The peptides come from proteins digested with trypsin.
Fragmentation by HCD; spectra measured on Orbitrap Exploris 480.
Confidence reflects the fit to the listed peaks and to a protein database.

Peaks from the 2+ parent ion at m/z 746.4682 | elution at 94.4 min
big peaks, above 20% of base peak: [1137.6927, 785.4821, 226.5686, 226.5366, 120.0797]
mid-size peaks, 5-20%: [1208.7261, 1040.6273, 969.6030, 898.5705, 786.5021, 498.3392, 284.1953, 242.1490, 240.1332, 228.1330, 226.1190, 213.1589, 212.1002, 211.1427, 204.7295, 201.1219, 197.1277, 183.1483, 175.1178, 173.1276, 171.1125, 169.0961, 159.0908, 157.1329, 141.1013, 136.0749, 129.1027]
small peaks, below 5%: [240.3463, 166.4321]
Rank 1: LGLAPAAISLSILPR [99%]
Modified residues: none
Molecular formula: C69H122N18O18
Calculated monoisotopic mass: 1490.9184 Da
Intensity explained: 37%
Backbone bonds with an ion: 9 of 14
Observed mass: 1490.922 Da
Annotated peaks: [(171.1125, "b2"), (175.1178, "y1"), (240.1332, "int APA"), (242.1490, "int GLA"), (284.1953, "b3"), (498.3392, "y4"), (785.4821, "y7"), (898.5705, "y8"), (969.6030, "y9"), (1040.6273, "y10"), (1137.6927, "y11"), (1208.7261, "y12")]